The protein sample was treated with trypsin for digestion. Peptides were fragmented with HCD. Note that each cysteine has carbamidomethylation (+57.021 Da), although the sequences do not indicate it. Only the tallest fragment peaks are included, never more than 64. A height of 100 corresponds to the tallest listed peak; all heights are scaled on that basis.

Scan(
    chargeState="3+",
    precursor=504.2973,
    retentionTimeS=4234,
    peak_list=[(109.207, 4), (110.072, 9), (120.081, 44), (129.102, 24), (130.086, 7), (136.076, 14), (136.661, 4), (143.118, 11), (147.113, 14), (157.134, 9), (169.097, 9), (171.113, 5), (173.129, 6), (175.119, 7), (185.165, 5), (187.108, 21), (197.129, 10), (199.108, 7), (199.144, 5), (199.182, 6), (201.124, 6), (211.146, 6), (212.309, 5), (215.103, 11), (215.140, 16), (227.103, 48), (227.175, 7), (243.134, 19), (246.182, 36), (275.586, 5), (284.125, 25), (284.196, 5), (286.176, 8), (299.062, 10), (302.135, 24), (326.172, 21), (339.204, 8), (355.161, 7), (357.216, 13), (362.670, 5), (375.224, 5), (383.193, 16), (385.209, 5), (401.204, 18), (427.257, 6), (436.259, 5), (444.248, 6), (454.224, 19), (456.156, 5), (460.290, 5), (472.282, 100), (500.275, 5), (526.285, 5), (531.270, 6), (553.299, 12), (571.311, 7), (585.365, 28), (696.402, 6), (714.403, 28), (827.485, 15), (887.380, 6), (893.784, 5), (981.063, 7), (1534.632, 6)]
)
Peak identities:
mz,ion
147.11,y(1)+
246.18,y(2)+
375.22,y(3)+
472.28,y(4)+
585.37,y(5)+
714.40,y(6)+
827.49,y(7)+
215.10,b(2)+
302.14,b(3)+
401.20,b(4)+
500.28,b(5)+
571.31,b(6)+
129.10,y(1)-H2O+
130.09,y(1)-NH3+
357.22,y(3)-H2O+
284.13,b(3)-H2O+
383.19,b(4)-H2O+
553.30,b(6)-H2O+
187.11,a(2)+
143.12,VA-CO internal
171.11,VA internal
199.11,PE-CO internal
199.14,VV internal
199.18,IL-CO internal
211.15,IP internal
215.14,LE-CO internal
227.10,PE internal
227.18,IL internal
243.13,LE internal
284.20,VAI internal
286.18,SVV internal
326.17,PEV internal
427.26,AILE internal
Assignment: VDSVVAILEIPEVK (0.99)
Precursor mass error: +3.1 ppm | Intensity explained: 70% | Backbone bonds with an ion: 12 of 13 | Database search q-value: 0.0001 | Precursor neutral mass: 1509.870 Da | Order not shown by the fragments: V1-D2